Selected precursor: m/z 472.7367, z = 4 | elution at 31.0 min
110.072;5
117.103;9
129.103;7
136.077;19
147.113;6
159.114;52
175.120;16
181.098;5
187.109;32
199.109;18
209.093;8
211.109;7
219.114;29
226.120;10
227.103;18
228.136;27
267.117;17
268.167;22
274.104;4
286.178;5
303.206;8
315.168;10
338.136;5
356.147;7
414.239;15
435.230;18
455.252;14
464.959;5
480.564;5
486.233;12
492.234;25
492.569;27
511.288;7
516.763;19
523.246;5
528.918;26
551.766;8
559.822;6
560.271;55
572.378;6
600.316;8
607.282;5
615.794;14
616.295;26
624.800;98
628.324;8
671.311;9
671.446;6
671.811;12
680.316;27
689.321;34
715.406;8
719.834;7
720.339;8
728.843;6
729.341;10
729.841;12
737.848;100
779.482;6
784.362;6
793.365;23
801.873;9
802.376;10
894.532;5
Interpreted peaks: 175.120 is y1 +R, 435.230 is y6^2, 516.763 is y7^2 +Y, 624.800 is y9^2 +ES, 689.321 is y10^2 +E, 737.848 is y11^2 +P, 492.234 is y11^3, 801.873 is y12^2 +Q, 187.109 is b2 +VS, 286.178 is b3 +V, 414.239 is b4 +Q, 511.288 is b5 +P, 551.766 is y8-NH3^2, 615.794 is y9-H2O^2, 680.316 is y10-H2O^2, 728.843 is y11-H2O^2, 729.341 is y11-NH3^2, 793.365 is y12-NH3^2, 268.167 is b3-H2O, 159.114 is a2, 199.109 is PE-CO internal, 209.093 is PE-H2O internal, 226.120 is QP internal, 227.103 is PE internal, 228.136 is VQ internal, 315.168 is SVQ internal, 338.136 is SYS internal, 356.147 is PEE internal, 110.072 is imm H, 136.077 is imm Y, 492.569 is y11^3 13C, 729.841 is y11-NH3^2 13C, 802.376 is y12^2 13C
Leading candidate: VSVQPEESYSHWQRR
Assignment confidence: 99%
Runners-up: none close
Modified residues: none
Molecular formula: C82H122N26O26
Calculated monoisotopic mass: 1886.9024 Da
Precursor error: +8.1 ppm
Intensity explained: 68%
Bond coverage: 8 of 14
Protein match: Sulfite oxidase, mitochondrial (SUOX, P51687)
Location: 384-398
Residues the ladder does not order: V1-S2, E7-S8, S10-R14

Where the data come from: organism=Homo sapiens. Enzymatic digestion was performed using trypsin. Peptide fragmentation: HCD.